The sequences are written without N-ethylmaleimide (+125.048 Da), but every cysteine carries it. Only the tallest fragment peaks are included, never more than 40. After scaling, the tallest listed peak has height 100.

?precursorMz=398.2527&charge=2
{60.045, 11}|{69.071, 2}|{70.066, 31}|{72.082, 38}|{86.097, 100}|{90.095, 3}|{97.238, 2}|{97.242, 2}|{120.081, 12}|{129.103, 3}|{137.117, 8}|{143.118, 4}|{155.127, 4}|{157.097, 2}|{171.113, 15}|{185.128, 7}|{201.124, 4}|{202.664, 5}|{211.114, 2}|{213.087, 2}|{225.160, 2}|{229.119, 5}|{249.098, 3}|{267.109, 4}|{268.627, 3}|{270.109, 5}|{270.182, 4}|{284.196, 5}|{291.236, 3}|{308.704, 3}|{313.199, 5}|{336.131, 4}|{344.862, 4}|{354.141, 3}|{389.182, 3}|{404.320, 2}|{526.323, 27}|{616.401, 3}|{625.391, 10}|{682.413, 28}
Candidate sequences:
- LGVEIVR[+10.0083]	98%
Modifications: a heavy SILAC label on R7 | Error: +2.4 ppm | Explained intensity: 67% | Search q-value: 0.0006 | Protein: Heat shock protein 60A (Hsp60A, O02649) | Location: 459-465 | Organism: Drosophila melanogaster | Precursor neutral mass: 794.491 Da
Explained peaks: immonium V at 72.082; immonium L/I at 86.097; int(GV-CO) at 129.103; a2 at 143.118; int(GV) at 157.097; b2 at 171.113; y1 at 185.128; int(VE-CO) at 201.124; int(VE) at 229.119; b3 at 270.182; y2 at 284.196; y5 2+ at 313.199; y4 at 526.323; y5 at 625.391; y6 at 682.413

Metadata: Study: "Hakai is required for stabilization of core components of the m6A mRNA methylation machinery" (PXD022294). The sample was obtained from Drosophila melanogaster. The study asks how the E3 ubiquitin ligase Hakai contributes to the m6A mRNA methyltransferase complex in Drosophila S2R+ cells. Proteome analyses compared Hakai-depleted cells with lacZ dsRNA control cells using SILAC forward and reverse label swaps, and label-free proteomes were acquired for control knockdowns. Sample details: strain: S2R+; material: cells; silac mix: Hakai knockdown (heavy) vs lacZ control knockdown (light), forward. Protein cleavage by trypsin. For these measurements the instrument was Q Exactive Plus and fragmentation was done by HCD.